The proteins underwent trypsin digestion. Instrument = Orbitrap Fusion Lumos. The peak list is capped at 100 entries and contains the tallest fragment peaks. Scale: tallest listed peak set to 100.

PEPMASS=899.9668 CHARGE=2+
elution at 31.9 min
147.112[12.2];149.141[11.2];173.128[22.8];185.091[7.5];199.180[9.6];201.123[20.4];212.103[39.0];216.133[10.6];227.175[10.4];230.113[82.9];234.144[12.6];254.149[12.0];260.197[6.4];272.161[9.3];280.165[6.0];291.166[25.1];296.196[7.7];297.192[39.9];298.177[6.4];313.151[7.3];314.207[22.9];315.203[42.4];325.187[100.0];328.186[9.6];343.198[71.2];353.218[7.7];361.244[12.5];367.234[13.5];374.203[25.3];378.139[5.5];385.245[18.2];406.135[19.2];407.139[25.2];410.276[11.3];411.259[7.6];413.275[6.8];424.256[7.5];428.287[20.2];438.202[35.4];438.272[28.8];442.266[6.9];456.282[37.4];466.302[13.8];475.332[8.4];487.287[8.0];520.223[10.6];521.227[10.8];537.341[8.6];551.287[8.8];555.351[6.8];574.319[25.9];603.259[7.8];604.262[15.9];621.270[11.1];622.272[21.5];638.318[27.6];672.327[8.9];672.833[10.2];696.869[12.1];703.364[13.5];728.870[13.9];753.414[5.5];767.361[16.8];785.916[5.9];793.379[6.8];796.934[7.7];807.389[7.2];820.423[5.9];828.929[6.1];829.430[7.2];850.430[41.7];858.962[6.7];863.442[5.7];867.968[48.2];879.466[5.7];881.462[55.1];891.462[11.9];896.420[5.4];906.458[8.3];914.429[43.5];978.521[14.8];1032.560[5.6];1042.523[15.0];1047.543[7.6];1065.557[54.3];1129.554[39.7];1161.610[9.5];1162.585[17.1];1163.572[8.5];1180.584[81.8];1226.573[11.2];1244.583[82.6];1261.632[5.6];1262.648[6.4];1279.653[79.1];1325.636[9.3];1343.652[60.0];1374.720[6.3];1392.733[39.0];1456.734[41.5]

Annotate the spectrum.
- y1, 147.112
- y2, 234.144
- y3, 291.166
- y4, 438.202
- y5, 551.287
- y6, 638.318
- y7, 767.361
- y8, 914.429
- y9, 1042.523
- y10, 1129.554
- y11, 1244.583
- y12, 1343.652
- y12²⁺, 672.327
- y13, 1456.734
- y13²⁺, 728.870
- y15²⁺, 828.929
- b3, 230.113
- b4, 343.198
- b5, 456.282
- b6, 555.351
- b11, 1161.610
- y2-H2O, 216.133
- y4-CH4SO, 374.203
- y5-CH4SO, 487.287
- y6-CH4SO, 574.319
- y7-CH4SO, 703.364
- y8-CH4SO, 850.430
- y8-H2O, 896.420
- y9-CH4SO, 978.521
- y10-CH4SO, 1065.557
- y11-CH4SO, 1180.584
- y11-H2O, 1226.573
- y12-CH4SO, 1279.653
- y12-H2O, 1325.636
- y13-CH4SO, 1392.733
- y13-CH4SO²⁺, 696.869
- y15-CH4SO²⁺, 796.934
- y15-NH3²⁺, 820.423
- b3-H2O, 212.103
- b4-H2O, 325.187
- b5-H2O, 438.272
- b6-H2O, 537.341
- a4, 315.203
- a5, 428.287
- p-CH4SO²⁺, 867.968
- internal SI-CO, 173.128
- internal IL-CO, 199.180
- internal SI, 201.123
- internal IL, 227.175
- internal ASI-H2O, 254.149
- internal ASI, 272.161
- internal SIL-H2O, 296.196
- internal SIL, 314.207
- internal LVD, 328.186
- internal ASIL, 385.245
- internal SILV, 413.275
- y12²⁺ iso1, 672.833
- y15²⁺ iso1, 829.430

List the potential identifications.
AASILVDSKFESIM(+15.99)GSK
Conf.: almost certain, 99%

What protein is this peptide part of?
Uncharacterized protein (Fjoh_1080, A5FL04), residues 59 to 75.

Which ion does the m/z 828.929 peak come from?
m/z 828.929 is due to y15²⁺, that is, the last 15 residues (SILVDSKFESIMGSK), charge 2+.

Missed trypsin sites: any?
1 missed, following K9.

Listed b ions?
b3, b4, b5, b6 and b11.